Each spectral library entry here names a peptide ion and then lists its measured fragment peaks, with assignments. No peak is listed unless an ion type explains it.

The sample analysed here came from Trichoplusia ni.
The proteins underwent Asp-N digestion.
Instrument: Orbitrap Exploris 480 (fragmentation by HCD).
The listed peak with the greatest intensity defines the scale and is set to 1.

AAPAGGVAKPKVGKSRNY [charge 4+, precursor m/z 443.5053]
mz 136.076, ab 0.148, ion immonium Y
mz 141.102, ab 0.562, ion int(AP-CO)
mz 143.082, ab 0.407, ion b2
mz 169.097, ab 0.258, ion int(AP)
mz 200.140, ab 0.154, ion int(AK)
mz 214.119, ab 0.084, ion int(GGV)
mz 226.156, ab 0.141, ion int(KP)
mz 283.141, ab 0.169, ion int(PAGG)
mz 285.157, ab 0.118, ion int(AGGV)
mz 350.203, ab 0.101, ion y9³⁺
mz 362.693, ab 0.048, ion y6²⁺
mz 382.210, ab 0.114, ion int(PAGGV)
mz 407.986, ab 1.000, ion y16⁴⁺
mz 408.237, ab 0.853, ion y16⁴⁺ isotope
mz 412.225, ab 0.080, ion y7²⁺
mz 453.246, ab 0.101, ion int(PAGGVA)
mz 468.609, ab 0.093, ion y13³⁺
mz 487.616, ab 0.433, ion y14³⁺
mz 511.295, ab 0.466, ion y15³⁺
mz 524.799, ab 0.590, ion y9²⁺
mz 539.260, ab 0.158, ion y4
mz 543.646, ab 0.467, ion y16³⁺
mz 588.847, ab 0.132, ion y10²⁺
mz 624.366, ab 0.224, ion y11²⁺
mz 667.355, ab 0.059, ion y5
mz 702.413, ab 0.082, ion y13²⁺
mz 702.914, ab 0.120, ion y13²⁺ isotope
mz 724.377, ab 0.323, ion y6
mz 730.922, ab 0.694, ion y14²⁺
mz 766.439, ab 0.597, ion y15²⁺
mz 823.445, ab 0.223, ion y7
mz 951.536, ab 0.072, ion y8
mz 1048.591, ab 0.409, ion y9
P(correct): 99%

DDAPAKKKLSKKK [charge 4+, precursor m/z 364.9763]
mz 129.102, ab 0.803, ion y1-H2O
mz 130.086, ab 0.114, ion y1-NH3
mz 141.103, ab 0.182, ion int(AP-CO)
mz 147.113, ab 0.163, ion y1
mz 159.077, ab 0.376, ion int(DA-CO)
mz 169.097, ab 0.132, ion int(AP)
mz 187.071, ab 0.075, ion int(DA)
mz 200.140, ab 0.055, ion int(AK)
mz 203.066, ab 0.275, ion a2
mz 213.051, ab 0.036, ion b2-H2O
mz 216.135, ab 0.042, ion int(SK)
mz 231.061, ab 0.227, ion b2
mz 257.197, ab 0.084, ion y2-H2O
mz 275.208, ab 0.087, ion y2
mz 297.194, ab 0.046, ion int(PAK)
mz 385.936, ab 1.000, ion y10³⁺
mz 409.615, ab 0.310, ion y11³⁺
mz 430.309, ab 0.050, ion y7²⁺
mz 447.959, ab 0.048, ion y12³⁺
mz 457.317, ab 0.068, ion int(KKLS)
mz 490.337, ab 0.112, ion y4
mz 494.356, ab 0.132, ion y8²⁺
mz 520.871, ab 0.073, ion y9-H2O²⁺
mz 529.875, ab 0.296, ion y9²⁺
mz 569.396, ab 0.120, ion y10-H2O²⁺
mz 578.401, ab 0.525, ion y10²⁺
mz 585.409, ab 0.068, ion y5-H2O
mz 603.419, ab 0.105, ion y5
mz 713.507, ab 0.055, ion y6-H2O
mz 731.516, ab 0.094, ion y6
mz 859.610, ab 0.064, ion y7
P(correct): 99%